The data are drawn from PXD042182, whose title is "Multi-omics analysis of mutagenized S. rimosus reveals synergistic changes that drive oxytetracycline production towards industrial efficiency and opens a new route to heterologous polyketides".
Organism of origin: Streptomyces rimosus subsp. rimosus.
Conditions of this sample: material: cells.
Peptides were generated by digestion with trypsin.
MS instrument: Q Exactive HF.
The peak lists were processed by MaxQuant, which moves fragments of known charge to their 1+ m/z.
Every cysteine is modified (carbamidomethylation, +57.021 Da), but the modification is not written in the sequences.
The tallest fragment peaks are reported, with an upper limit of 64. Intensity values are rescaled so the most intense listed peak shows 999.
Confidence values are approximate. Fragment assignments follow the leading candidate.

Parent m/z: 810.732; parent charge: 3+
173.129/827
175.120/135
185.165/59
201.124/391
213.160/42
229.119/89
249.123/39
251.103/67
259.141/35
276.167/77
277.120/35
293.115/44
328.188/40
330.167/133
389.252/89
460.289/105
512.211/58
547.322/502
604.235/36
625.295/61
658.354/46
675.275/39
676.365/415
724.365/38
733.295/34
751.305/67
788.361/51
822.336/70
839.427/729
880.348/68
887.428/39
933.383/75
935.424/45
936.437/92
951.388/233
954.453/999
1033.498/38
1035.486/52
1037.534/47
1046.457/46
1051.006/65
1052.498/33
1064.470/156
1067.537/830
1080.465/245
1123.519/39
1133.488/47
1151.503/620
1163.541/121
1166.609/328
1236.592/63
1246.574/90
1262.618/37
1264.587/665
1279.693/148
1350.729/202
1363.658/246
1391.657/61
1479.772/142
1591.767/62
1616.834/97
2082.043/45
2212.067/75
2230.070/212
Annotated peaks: 173.129 is a2; 175.120 is y1; 185.165 is internal LV-CO; 201.124 is b2; 213.160 is internal LV; 229.119 is internal VE; 249.123 is internal EF-CO; 251.103 is internal YS; 259.141 is y2-NH3; 276.167 is y2; 277.120 is internal EF; 293.115 is internal YE; 328.188 is internal VLD; 330.167 is b3; 389.252 is y3; 460.289 is y4; 547.322 is y5; 658.354 is y6-H2O; 676.365 is y6; 839.427 is y7; 936.437 is y8-H2O; 954.453 is y8; 1067.537 is y9; 1080.465 is b9; 1133.488 is b10-H2O; 1151.503 is b10; 1166.609 is y10; 1236.592 is a11; 1246.574 is b11-H2O; 1264.587 is b11; 1279.693 is y11; 1350.729 is y12; 1363.658 is b12; 1479.772 is y13; 1591.767 is b14; 1616.834 is y14; 2212.067 is y19-H2O; 2230.070 is y19
Top hit: TVEFYSSHEALVLDYESALTR
ID confidence: 99%
Mods: none
Elemental formula: C109H164N26O37
Backbone bonds with an ion: 16 of 20
Protein's organism: Streptomyces rimosus
Order not shown by the fragments: T1-V2, F4-S7